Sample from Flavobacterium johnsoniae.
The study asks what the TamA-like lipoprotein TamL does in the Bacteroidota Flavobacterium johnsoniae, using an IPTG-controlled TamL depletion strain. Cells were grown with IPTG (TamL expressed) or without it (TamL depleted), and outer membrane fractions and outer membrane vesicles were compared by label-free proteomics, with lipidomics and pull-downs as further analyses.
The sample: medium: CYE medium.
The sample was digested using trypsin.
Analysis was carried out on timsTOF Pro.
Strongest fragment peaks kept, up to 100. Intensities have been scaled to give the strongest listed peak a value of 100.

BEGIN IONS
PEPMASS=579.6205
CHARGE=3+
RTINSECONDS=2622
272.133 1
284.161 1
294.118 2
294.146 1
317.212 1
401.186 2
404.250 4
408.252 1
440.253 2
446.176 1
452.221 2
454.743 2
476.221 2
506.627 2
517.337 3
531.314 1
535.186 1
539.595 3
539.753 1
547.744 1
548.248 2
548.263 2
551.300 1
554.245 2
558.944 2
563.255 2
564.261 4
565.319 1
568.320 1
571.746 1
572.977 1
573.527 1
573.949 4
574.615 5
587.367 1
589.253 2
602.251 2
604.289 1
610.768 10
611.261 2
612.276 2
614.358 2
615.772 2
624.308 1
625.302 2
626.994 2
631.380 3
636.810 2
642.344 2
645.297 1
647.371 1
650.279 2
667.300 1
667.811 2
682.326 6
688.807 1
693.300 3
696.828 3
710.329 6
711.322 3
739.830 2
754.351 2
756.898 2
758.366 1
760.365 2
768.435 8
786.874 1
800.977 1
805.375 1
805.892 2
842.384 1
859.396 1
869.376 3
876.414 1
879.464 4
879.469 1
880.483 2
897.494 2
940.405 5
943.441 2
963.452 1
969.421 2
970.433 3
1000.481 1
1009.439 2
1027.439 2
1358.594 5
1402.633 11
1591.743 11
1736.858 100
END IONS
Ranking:
- RDQYFMQHNLSLGK, probability 0.70
- RDQYFMQHNISLGK, probability 0.25
Leucine and isoleucine cannot be told apart here.
Observed mass: 1735.840 Da
What each peak is (top candidate):
- b2, 272.133
- y4, 404.250
- int(HNLS), 452.221
- y5, 517.337
- b4, 563.255
- precursor-NH3^3+, 573.949
- b9-NH3^2+, 602.251
- b9^2+, 610.768
- y6-NH3, 614.358
- y6, 631.380
- b10^2+, 667.300
- a5, 682.326
- b5-NH3, 693.300
- b5, 710.329
- b12-H2O^2+, 758.366
- y7, 768.435
- b13-H2O^2+, 786.874
- y8-NH3, 879.469
- b7, 969.421
- b7 M+1, 970.433
- b11-H2O, 1402.633
- precursor, 1736.858
Apparently also in the isolation window: MSADMESIM[Oxidation]K, 2+, precursor 579.75. Ions: y2 294.146, y6 754.351, y7 869.376, y8 940.405, y9 1027.439